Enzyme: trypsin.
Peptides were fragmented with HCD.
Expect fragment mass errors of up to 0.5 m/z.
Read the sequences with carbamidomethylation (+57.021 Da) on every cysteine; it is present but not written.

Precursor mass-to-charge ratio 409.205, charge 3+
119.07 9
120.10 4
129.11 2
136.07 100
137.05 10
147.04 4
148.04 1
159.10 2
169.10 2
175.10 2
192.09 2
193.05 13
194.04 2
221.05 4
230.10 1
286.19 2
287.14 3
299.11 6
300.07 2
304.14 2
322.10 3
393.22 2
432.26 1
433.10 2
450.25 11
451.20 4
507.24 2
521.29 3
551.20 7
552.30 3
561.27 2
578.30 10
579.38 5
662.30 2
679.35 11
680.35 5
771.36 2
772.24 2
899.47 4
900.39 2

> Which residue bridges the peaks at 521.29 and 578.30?
The two peaks differ by 57.01; this matches glycine (G), residue mass 57.02.

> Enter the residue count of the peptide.
Residues: 10.

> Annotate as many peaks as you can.
y_1 = 147.04 | y_3 = 450.25 | y_4 = 521.29 | y_5 = 578.30 | y_6 = 679.35 | y_8 = 899.47 | y_5-NH3 = 561.27 | y_6-NH3 = 662.30 | a_2 = 299.11 | b_3(2+) or y_5(3+) = 193.05 | imm Y = 136.07 | y_3 M+1 = 451.20 | y_5 M+1 = 579.38 | y_6 M+1 = 680.35 | y_8 M+1 = 900.39

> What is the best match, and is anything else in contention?
YYGYTGAFRK - 99%

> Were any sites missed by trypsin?
Missed after R9; count 1.